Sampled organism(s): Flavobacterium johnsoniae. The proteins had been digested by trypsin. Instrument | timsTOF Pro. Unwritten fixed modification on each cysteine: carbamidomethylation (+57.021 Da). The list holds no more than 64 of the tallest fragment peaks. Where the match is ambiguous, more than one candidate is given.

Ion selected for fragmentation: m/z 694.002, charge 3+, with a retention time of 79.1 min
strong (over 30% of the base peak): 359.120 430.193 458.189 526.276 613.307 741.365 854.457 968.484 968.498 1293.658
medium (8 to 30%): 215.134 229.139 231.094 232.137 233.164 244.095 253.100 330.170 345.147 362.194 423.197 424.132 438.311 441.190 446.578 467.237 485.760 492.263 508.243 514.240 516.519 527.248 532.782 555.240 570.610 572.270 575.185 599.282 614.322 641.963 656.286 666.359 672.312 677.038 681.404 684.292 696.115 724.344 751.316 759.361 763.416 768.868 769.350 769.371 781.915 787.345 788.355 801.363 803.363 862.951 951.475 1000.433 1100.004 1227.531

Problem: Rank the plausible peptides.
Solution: NEDVITDPDINLQSFFGR
Match confidence: 99%

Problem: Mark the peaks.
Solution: 232.137 [y2] | 244.095 [b2] | 359.120 [b3] | 430.193 [a4] | 458.189 [b4] | 526.276 [y4] | 532.782 [y9-NH3^2+] | 613.307 [y5] | 672.312 [b6] | 724.344 [y6-NH3] | 741.365 [y6] | 769.350 [b7-H2O] | 787.345 [b7] | 854.457 [y7] | 951.475 [y8-NH3] | 968.498 [y8] | 1293.658 [y11]

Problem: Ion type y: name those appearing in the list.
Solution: y2, y4, y5, y6, y7, y8 and y11.

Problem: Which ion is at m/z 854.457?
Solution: m/z 854.457: y7, the last 7 residues (LQSFFGR), charge 1+.